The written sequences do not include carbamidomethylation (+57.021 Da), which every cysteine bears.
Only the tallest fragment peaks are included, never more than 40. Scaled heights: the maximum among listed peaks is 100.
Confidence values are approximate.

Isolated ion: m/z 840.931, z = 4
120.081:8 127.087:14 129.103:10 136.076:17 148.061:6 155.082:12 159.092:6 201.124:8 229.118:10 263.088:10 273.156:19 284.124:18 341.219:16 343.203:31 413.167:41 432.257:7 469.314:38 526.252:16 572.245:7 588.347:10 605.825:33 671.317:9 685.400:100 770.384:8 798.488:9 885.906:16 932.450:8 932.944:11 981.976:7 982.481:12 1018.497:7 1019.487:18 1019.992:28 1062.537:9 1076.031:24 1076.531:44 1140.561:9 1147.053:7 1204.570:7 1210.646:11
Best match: EAYHAVVLSYGAEDHQPLGIPGEELPGVVSAR
Estimated confidence: highly likely
Mods: none
Elemental formula: C150H230N40O48
Monoisotopic mass: 3359.6786 Da
Explained intensity: 73%
Bonds covered: 10 of 31
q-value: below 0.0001
Organism: Mus musculus
Precursor neutral mass: 3359.695 Da
Matched peaks: [(685.400, "y7"), (1076.531, "b20++ 13C"), (413.167, "int(PGEE)"), (605.825, "y12++"), (343.203, "y7++"), (1019.992, "b19++ 13C"), (1076.031, "b20++"), (284.124, "int(PGE)"), (1019.487, "b19++"), (136.076, "immonium Y"), (526.252, "int(PGEEL)"), (885.906, "b16++"), (127.087, "int(PG-CO)"), (982.481, "b18-H2O++ 13C"), (155.082, "int(PG)"), (1210.646, "y12"), (588.347, "y6"), (671.317, "b6"), (798.488, "y8"), (770.384, "b7"), (201.124, "int(LS)"), (572.245, "b5"), (432.257, "y4"), (981.976, "b18-H2O++")]

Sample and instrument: In terms of species, the sample is from Mus musculus. The peptides come from proteins digested with trypsin. Fragment spectra were generated by HCD and measured on Q Exactive HF-X.